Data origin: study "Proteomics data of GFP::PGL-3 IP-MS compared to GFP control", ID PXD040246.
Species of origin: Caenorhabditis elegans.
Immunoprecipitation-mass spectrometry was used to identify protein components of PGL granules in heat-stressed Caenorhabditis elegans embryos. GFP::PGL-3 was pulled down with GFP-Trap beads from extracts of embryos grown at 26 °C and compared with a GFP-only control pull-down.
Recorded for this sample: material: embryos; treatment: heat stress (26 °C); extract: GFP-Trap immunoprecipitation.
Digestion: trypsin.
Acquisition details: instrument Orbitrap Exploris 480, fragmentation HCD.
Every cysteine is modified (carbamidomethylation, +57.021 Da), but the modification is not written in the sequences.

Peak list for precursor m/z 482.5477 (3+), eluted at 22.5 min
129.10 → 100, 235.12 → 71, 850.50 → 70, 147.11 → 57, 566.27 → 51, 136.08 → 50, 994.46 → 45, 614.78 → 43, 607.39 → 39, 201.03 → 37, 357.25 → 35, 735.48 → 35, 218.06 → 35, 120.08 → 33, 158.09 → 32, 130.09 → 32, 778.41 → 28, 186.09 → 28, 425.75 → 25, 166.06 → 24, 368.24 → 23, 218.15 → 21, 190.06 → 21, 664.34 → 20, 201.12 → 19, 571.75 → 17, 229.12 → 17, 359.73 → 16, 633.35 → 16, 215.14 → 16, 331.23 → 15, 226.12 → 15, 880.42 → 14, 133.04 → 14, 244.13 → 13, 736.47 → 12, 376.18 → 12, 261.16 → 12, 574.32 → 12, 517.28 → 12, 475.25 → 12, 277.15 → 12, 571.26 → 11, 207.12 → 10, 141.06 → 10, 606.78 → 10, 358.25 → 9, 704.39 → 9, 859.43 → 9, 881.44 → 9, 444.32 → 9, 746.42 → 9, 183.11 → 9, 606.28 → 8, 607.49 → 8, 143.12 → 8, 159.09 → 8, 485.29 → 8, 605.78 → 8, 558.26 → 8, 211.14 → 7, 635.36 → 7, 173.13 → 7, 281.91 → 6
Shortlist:
1) GCPHNSEFCPLK	0.99
Explained intensity: 38%
Source protein: Histidine acid phosphatase (pho-14, O17373)
Observed mass: 1444.621 Da
Ions assigned: 129.10 y1-18, 147.11 y1, 566.27 y9^2, 994.46 y8, 614.78 y10^2, 357.25 y3, 218.06 b2, 120.08 Imm-F, 130.09 y1-17, 190.06 a2, 664.34 y5, 880.42 y7, 133.04 Imm-C(cam), 517.28 y4, 606.78 y10-17^2 isotope, 606.28 y10-17^2, 605.78 y10-18^2